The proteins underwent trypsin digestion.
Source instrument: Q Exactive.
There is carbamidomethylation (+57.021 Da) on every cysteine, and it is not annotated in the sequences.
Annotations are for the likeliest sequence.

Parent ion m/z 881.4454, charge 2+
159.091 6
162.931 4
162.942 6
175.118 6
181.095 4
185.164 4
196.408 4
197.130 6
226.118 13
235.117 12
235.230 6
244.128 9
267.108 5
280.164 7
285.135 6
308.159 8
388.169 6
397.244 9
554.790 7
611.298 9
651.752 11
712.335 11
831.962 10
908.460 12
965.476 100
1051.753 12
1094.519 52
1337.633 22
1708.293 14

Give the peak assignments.
175.118 -> y1+, 611.298 -> y4+, 712.335 -> y5+, 908.460 -> y7+, 965.476 -> y8+, 1094.519 -> y9+, 1337.633 -> y11+, 308.159 -> b3-H2O+, 244.128 -> int DK, 159.091 -> imm(W)

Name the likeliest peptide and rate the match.
[Gln->pyro-Glu]-QTLVDKEGPVTYWSR
Certainty: 99%

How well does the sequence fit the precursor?
Compared with the calculated m/z (881.4440), the error amounts to +1.6 ppm.